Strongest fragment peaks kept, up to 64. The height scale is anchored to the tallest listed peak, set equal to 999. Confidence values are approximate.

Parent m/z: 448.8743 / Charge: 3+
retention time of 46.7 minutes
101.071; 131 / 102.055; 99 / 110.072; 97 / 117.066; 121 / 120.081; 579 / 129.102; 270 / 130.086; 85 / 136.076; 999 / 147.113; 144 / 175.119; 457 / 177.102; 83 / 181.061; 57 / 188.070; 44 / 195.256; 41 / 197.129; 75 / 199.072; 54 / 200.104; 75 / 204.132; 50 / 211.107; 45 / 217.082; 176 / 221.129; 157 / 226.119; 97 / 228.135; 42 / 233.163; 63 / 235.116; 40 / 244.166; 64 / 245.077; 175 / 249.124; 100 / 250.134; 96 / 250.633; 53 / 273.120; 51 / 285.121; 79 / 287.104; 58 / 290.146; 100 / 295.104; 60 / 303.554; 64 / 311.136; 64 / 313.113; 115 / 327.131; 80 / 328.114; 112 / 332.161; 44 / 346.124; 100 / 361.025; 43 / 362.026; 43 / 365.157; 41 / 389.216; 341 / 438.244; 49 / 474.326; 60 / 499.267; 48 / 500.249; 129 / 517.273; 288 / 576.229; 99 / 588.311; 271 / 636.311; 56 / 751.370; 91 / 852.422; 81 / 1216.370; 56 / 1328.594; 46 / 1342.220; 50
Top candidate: DETFTYAQVDR
Posterior probability: 99%
Other candidates: nothing close
Mods: none
Monoisotopic mass: 1343.5994 Da
Bond coverage: 9 of 10
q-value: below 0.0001
Organism: Bos taurus
Measured neutral mass: 1343.601 Da
Residues whose order the peaks leave open: D1-E2
Assignments: 175.119 (y1); 290.146 (y2); 389.216 (y3); 517.273 (y4); 588.311 (y5); 751.370 (y6); 852.422 (y7); 500.249 (y8++); 245.077 (b2); 346.124 (b3); 273.120 (y2-NH3); 499.267 (y4-H2O); 250.134 (y4-H2O++); 328.114 (b3-H2O); 576.229 (b5-H2O); 217.082 (a2); 200.104 (int(AQ)); 221.129 (int(TF-CO)); 228.135 (int(QV)); 249.124 (int(TF)); 101.071 (imm(Q)); 102.055 (imm(E)); 120.081 (imm(F)); 136.076 (imm(Y))

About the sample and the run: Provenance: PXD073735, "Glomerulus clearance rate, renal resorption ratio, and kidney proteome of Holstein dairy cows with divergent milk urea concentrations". The sample was prepared from Bos taurus. Sample details: strain: German Holstein; material: kidney cortex and medulla; medium: total mixed ration, 15% crude protein. For digestion, trypsin was used. Spectrometer: Q Exactive HF.